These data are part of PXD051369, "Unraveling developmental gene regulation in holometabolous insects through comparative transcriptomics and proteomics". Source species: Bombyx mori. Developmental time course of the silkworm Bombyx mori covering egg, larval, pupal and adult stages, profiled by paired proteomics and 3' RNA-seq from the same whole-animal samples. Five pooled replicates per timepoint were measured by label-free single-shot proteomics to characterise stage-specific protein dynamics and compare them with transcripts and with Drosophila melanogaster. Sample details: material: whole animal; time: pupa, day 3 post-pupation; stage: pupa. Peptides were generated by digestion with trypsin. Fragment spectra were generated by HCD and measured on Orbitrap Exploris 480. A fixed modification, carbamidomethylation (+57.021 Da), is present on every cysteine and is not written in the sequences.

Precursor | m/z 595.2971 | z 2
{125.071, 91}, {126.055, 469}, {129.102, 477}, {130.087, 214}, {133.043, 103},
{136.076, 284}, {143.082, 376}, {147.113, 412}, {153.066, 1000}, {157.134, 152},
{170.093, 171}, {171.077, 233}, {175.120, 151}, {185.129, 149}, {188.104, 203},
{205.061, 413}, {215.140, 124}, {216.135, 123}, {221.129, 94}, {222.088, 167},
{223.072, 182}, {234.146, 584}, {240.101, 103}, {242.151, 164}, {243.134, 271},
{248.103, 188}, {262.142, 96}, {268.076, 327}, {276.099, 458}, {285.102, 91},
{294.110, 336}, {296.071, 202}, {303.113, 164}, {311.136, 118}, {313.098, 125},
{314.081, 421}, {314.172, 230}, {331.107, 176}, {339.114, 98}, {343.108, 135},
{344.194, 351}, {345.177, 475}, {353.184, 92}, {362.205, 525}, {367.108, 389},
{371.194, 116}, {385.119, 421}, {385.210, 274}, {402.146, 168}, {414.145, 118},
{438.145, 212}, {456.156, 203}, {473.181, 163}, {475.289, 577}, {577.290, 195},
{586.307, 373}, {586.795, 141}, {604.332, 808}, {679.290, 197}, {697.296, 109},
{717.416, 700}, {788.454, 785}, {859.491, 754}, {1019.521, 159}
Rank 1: (ac)-QCAAIEIQSK (70%)
Measured neutral mass: 1188.580 Da
Assigned peaks: 604.332 -> y5+, 788.454 -> y7+, 859.491 -> y8+, 717.416 -> y6+, 234.146 -> y2+, 475.289 -> y4+, 362.205 -> y3+, 129.102 -> y1-H2O+, 345.177 -> y3-NH3+, 314.081 -> b2-NH3+, 385.119 -> b3-NH3+, 147.113 -> y1+, 143.082 -> a1+, 344.194 -> y3-H2O+, 385.210 -> internal AAIE, 243.134 -> internal IE, 171.077 -> b1+, 314.172 -> internal AIE, 130.087 -> y1-NH3+, 456.156 -> b4-NH3+, 331.107 -> b2+, 402.146 -> b3+, 303.113 -> a2+, 242.151 -> internal IQ, 473.181 -> b4+, 1019.521 -> y9+, 157.134 -> internal AI-CO, 185.129 -> internal AI, 313.098 -> b2-H2O+, 215.140 -> internal IE-CO, 216.135 -> y2-H2O+, 371.194 -> internal EIQ, 697.296 -> b6-H2O+, 133.043 -> immonium C(cam), 353.184 -> internal EIQ-H2O